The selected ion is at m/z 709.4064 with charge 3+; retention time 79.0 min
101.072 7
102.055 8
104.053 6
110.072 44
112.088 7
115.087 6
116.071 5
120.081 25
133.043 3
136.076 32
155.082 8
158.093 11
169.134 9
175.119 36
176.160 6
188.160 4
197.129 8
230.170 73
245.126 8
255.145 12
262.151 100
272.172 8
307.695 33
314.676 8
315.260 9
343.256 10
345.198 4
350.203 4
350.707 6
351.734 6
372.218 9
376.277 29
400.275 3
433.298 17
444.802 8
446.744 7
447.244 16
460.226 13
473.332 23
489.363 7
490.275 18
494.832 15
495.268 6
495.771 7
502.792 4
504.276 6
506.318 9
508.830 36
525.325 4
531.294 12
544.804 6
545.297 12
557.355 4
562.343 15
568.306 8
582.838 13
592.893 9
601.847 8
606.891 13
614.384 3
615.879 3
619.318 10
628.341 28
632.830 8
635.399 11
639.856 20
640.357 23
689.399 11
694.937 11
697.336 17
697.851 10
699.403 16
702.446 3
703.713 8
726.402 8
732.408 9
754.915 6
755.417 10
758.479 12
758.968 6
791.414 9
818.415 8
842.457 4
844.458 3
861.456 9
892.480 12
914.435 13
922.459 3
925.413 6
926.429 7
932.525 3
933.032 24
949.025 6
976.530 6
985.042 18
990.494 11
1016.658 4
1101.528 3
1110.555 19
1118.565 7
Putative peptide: (tmt)-LTSK(tmt)QPVGFVSFDSR [0.99]
Mods: a TMT 6/10/11-plex tag on the N-terminus and a TMT 6/10/11-plex tag on K4
Molecular formula: C91[13C]8H158N22[15N]2O27
Intensity explained: 35%
Protein match: RNA-binding protein with multiple splicing (Rbpms, Q9WVB0)
Observed mass: 2125.197 Da
Interpreted peaks: 175.119 = y1 | 262.151 = y2 | 914.435 = y8 | 1110.555 = y10 | 892.480 = y14^2+ | 343.256 = b1 | 444.802 = b4^2+ | 1016.658 = b5 | 508.830 = b5^2+ | 557.355 = b6^2+ | 606.891 = b7^2+ | 635.399 = b8^2+ | 758.479 = b10^2+ | 933.032 = b13^2+ | 158.093 = y1-NH3 | 245.126 = y2-NH3 | 315.260 = a1 | 101.072 = Imm-Q | 112.088 = Imm-R-NH3 | 120.081 = Imm-F | 230.170 = tag ion
Likely interfering peptide: (tmt)-RLDEYTQEEIEAFPR/3 at m/z 709.03, with 272.172 = y2 | 490.275 = y4 | 614.384 = b3 | 619.318 = y5 | 732.408 = y6 | 990.494 = y8

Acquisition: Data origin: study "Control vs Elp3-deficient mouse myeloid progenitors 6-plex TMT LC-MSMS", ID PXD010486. The sample analysed here came from Mus musculus. FACS-sorted Lin- Sca1- Kit+ cells; RIPA lysis, methanol-chloroform precipitation, TCEP/iodoacetamide, trypsin; TMT 6-plex labelling, offline C18 reversed-phase fractionation into 10 pools; nanoLC C18, Q Exactive Plus, top-20 DDA HCD. The sample: material: bone marrow myeloid progenitor cells (Lineage- Sca1- Kit+); genotypes mixed: control (Elp3 floxed) and Elp3-deficient (Elp3 floxed vav-iCre), 3 each. Proteolysis: trypsin.